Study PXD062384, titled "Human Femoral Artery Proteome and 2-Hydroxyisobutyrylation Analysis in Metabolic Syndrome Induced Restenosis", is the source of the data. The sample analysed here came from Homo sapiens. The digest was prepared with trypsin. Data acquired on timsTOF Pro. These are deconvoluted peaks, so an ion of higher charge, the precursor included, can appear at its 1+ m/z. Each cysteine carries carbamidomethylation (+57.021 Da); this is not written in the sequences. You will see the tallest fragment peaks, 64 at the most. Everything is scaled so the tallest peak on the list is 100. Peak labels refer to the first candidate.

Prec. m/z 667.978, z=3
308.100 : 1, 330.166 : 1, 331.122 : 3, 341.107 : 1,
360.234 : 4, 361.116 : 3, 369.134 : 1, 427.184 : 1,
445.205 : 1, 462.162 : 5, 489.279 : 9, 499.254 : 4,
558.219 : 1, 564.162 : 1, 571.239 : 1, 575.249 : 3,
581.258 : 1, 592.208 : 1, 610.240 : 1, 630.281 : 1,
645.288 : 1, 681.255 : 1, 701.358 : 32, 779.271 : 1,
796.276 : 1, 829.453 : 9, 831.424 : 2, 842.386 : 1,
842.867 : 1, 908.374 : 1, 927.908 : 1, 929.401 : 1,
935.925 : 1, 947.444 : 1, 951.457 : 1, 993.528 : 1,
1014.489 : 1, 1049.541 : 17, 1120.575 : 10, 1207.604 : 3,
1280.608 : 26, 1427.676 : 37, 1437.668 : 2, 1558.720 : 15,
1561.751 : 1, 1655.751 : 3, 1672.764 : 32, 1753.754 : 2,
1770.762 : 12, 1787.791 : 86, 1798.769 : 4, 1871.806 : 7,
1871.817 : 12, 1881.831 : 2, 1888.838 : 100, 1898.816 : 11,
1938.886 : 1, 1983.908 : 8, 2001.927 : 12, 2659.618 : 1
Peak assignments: b3 = 330.166; y3 = 360.234; int. DNM = 361.116; b4-NH3 = 427.184; y4 = 489.279; b5-NH3 = 558.219; b5 = 575.249; y16 3+ = 630.281; y6 = 701.358; y7 = 829.453; y16-H2O 2+ = 935.925; y9 = 1049.541; y10 = 1120.575; y11 = 1280.608; y12 = 1427.676; y13 = 1558.720; y14 = 1672.764; y15-NH3 = 1770.762; y15 = 1787.791; y16-NH3 = 1871.806; y16 = 1888.838; parent = 2001.927
Hits:
  ITDNMFCAGYKPDEGKR: very strong
Theoretical neutral mass: 2000.9084 Da
Matched intensity: 82%
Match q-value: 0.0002
Precursor neutral mass: 2000.912 Da
Stretches of unproven order: G9-Y10, P12-D13, G15-R17